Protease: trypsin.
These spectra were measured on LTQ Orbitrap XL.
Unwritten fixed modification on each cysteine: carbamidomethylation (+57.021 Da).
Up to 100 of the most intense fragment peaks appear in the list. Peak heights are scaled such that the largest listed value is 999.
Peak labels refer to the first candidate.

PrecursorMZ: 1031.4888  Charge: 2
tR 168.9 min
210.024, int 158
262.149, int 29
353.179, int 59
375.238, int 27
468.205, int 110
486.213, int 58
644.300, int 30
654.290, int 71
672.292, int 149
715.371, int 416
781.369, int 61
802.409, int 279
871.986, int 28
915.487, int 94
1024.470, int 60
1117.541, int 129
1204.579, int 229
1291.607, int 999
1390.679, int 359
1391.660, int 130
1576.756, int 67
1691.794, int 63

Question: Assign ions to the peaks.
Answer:
ion	m/z
y2 +SR	262.149
y3 +I	375.238
y6 +PQD	715.371
y7 +S	802.409
y8 +L	915.487
y10 +SD	1117.541
y11 +S	1204.579
y12 +S	1291.607
y13 +V	1390.679
y14 +W	1576.756
y15 +D	1691.794
b4	486.213
b5 +W	672.292
b3-18	353.179
b4-18	468.205
b5-18	654.290
a5	644.300

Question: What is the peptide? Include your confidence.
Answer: ELQDWVSSSDLSPQDISR
Estimated confidence: confident

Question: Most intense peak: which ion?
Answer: Peak m/z 1291.607 -> y12: the last 12 residues (SSSDLSPQDISR), charge 1+.

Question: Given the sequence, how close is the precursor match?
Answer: The error is -1.0 ppm, given a calculated m/z of 1031.4898.

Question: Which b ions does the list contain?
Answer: b4 and b5.